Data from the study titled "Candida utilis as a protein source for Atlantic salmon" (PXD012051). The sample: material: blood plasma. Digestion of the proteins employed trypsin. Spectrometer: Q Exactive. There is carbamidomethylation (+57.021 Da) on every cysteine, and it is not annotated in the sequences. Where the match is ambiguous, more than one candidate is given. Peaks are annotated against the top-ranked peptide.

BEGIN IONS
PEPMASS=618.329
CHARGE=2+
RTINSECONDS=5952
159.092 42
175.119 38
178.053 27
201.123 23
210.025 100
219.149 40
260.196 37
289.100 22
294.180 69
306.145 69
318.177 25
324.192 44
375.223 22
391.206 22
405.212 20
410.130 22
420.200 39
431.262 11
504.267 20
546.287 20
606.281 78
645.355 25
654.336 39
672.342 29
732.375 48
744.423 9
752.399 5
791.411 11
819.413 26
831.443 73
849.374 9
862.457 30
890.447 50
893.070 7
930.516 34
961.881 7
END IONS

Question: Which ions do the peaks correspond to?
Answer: {"260.196": "y2", "306.145": "b3", "375.223": "y3", "405.212": "b4", "504.267": "y4", "732.375": "y6", "831.443": "y7", "930.516": "y8"}

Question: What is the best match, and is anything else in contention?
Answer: TGFVVDIEDLK [0.99]

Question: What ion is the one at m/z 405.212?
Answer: m/z 405.212 = b4; the first 4 residues (TGFV), charge 1+.